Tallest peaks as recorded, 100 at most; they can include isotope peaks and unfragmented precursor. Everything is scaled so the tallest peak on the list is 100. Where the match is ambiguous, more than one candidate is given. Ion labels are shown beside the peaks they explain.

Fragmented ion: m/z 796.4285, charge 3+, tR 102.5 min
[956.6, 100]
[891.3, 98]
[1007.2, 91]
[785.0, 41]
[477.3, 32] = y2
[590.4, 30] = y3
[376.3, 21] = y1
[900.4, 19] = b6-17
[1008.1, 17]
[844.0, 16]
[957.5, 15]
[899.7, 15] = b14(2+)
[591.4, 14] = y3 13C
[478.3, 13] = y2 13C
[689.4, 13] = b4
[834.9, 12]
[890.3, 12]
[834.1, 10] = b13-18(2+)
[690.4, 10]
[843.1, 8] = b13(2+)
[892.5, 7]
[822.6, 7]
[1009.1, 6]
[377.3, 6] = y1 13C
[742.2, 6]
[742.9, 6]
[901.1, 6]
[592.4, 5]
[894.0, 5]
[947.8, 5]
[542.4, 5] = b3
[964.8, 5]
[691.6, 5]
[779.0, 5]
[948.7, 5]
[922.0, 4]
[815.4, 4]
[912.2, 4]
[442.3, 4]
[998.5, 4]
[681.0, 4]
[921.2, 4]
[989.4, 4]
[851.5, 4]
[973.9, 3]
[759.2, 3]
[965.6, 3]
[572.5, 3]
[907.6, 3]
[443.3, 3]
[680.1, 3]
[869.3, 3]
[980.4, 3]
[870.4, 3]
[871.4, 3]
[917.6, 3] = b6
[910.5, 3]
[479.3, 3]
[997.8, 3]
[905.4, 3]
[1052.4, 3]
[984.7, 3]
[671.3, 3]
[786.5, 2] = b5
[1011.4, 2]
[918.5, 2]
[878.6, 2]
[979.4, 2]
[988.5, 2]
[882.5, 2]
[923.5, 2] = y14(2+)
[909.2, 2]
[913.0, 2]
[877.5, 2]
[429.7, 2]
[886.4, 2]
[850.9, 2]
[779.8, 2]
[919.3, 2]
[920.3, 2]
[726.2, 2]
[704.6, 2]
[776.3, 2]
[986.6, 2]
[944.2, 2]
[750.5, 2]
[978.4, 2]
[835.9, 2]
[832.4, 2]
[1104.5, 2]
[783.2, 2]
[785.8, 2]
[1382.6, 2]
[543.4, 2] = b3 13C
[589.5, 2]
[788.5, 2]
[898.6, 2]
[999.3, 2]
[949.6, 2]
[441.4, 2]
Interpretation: (+229.16)-AQIFPMADDYTDSLITK(+229.16)
ID confidence: 90%
Modifications: a TMT 6/10/11-plex tag on the N-terminus and a TMT 6/10/11-plex tag on K17 | Formula: C102[13C]8H173N21[15N]2O33S | Theoretical neutral mass: 2386.2496 Da | Explained intensity: 23% | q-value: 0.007 | Species: Mus musculus | Precursor neutral mass: 2386.264 Da | Residues whose order the peaks leave open: A1-I3, A7-S13

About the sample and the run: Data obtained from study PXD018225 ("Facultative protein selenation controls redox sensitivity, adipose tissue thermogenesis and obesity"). Source species: Mus musculus. The protease used was trypsin. The mass spectrometer used was LTQ Orbitrap Velos, with CID as the fragmentation method. Fragments were measured at unit resolution, so match them within 0.5 m/z.